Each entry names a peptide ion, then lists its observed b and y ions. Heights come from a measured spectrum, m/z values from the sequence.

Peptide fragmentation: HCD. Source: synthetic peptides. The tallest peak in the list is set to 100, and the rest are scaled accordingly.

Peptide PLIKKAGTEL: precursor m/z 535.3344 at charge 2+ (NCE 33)
BEGIN PEAKS
132.102 11 "y1"
211.144 95 "b2"
261.145 4 "y2"
324.228 12 "b3"
373.724 4 "y7^2"
405.266 4 "b8^2"
430.266 11 "y8^2"
452.323 4 "b4"
469.787 25 "b9^2"
486.808 30 "y9^2"
490.251 4 "y5"
580.418 4 "b5"
618.346 36 "y6"
651.455 4 "b6"
708.477 5 "b7"
746.441 70 "y7"
809.524 7 "b8"
859.525 100 "y8"
938.567 7 "b9"
972.609 25 "y9"
END PEAKS

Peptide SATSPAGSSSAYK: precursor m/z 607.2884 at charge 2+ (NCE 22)
BEGIN PEAKS
147.113 3 "y1"
159.076 13 "b2"
260.124 15 "b3"
310.176 2 "y2"
347.156 19 "b4"
434.214 52 "y9^2"
444.209 2 "b5"
468.245 1 "y4"
477.730 22 "y10^2"
515.246 3 "b6"
528.254 29 "y11^2"
555.277 3 "y5"
563.772 2 "y12^2"
642.309 3 "y6"
699.331 10 "y7"
770.368 6 "y8"
867.421 100 "y9"
954.453 23 "y10"
1055.500 13 "y11"
1067.464 2 "b12"
END PEAKS

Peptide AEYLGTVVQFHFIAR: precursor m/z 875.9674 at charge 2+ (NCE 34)
BEGIN PEAKS
175.119 17 "y1"
201.087 66 "b2"
246.156 13 "y2"
359.240 12 "y3"
364.150 54 "b3"
459.751 2 "y7^2"
477.234 5 "b4"
506.309 20 "y4"
509.285 6 "y8^2"
534.256 2 "b5"
558.819 2 "y9^2"
609.343 3 "y10^2"
635.304 4 "b6"
637.854 8 "y11^2"
643.367 25 "y5"
694.396 5 "y12^2"
734.372 3 "b7"
775.928 4 "y13^2"
790.436 36 "y6"
840.449 2 "y14^2"
918.494 52 "y7"
1017.563 78 "y8"
1116.631 38 "y9"
1217.679 24 "y10"
1245.626 1 "b11"
1274.700 100 "y11"
1387.784 22 "y12"
1392.695 1 "b12"
1550.848 6 "y13"
END PEAKS